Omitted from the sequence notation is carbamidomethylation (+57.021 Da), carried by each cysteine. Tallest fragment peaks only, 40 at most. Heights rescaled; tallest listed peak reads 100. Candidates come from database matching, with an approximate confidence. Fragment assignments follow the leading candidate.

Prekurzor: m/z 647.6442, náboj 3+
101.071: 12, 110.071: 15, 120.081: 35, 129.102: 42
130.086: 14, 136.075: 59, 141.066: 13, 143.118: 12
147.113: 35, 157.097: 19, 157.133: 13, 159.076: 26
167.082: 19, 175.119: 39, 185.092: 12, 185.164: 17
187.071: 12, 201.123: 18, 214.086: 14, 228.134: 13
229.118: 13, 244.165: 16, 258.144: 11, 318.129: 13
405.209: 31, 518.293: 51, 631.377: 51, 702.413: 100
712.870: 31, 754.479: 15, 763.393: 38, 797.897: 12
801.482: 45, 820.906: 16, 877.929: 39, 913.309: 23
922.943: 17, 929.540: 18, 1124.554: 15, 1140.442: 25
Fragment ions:
- 175.12: y1
- 405.21: y3
- 518.29: y4
- 631.38: y5
- 702.41: y6
- 801.48: y7
- 929.54: y8
- 712.87: y13(2+)
- 763.39: y14(2+)
- 820.91: y15(2+)
- 877.93: y16(2+)
- 187.07: b2
- 913.31: b9
- 1140.44: b11
- 159.08: a2
- 228.13: int VQ
- 101.07: imm Q
Sequence: GENDTGSTEVQVALITER with a sodium ion in place of a proton (+21.982 Da) (unlocalised), probability 0.90

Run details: Metaproteogenomic study of filamentous chemosynthetic microbial biofilms at a shallow-water CO2/H2S gas vent, comparing a young biofilm (grown 4 days on glass slides) with an established filament community on rocks. One sample of each stage was analysed by label-free metaproteomics, with metagenomes used for protein identification. The digestion used trypsin.